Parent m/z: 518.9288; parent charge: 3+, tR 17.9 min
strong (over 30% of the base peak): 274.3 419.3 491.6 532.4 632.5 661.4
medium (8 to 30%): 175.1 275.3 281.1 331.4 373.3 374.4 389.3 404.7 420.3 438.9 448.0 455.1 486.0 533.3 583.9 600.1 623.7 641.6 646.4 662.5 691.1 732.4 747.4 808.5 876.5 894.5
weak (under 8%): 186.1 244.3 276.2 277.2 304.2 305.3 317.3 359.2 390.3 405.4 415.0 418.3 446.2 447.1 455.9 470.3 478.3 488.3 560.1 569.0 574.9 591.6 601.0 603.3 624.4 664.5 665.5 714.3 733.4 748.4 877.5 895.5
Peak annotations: 175.1 -> y1 +R, 274.3 -> y2 +V, 389.3 -> y3 +D, 646.4 -> y5 +QE, 747.4 -> y6 +T, 894.5 -> y7 +M[Oxidation], 448.0 -> y7^2, 569.0 -> y9^2 +IE, 419.3 -> b1 +[iTRAQ8plex]-N, 532.4 -> b2 +I, 661.4 -> b3 +E, 331.4 -> b3^2, 808.5 -> b4 +M[Oxidation], 404.7 -> b4^2, 583.9 -> b7^2 +TQE, 641.6 -> b8^2 +D, 691.1 -> b9^2 +V, 876.5 -> y7-H2O, 438.9 -> y7-H2O^2, 632.5 -> b8-H2O^2, 420.3 -> b1 iso1, 533.3 -> b2 iso1, 662.5 -> b3 iso1, 748.4 -> y6 iso1, 877.5 -> y7-H2O iso1, 895.5 -> y7 iso1
Match: [iTRAQ8plex]-NIEM[Oxidation]TQEDVR (99%)
PTMs: an iTRAQ 8-plex tag on the N-terminus and oxidation on M4 | Monoisotopic mass: 1553.7662 Da | Mass error: -1.1 ppm | Backbone bonds with an ion: 8 of 9 | Residues whose order the peaks leave open: Q6-E7

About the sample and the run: The sample analysed here came from Rattus rattus. Recorded for this sample: material: INS-1E insulinoma cells; strain: INS-1E. The proteins underwent trypsin digestion. Tandem mass spectra were obtained on LTQ Orbitrap Velos by means of CID fragmentation. Fragment tolerance: 0.5 m/z.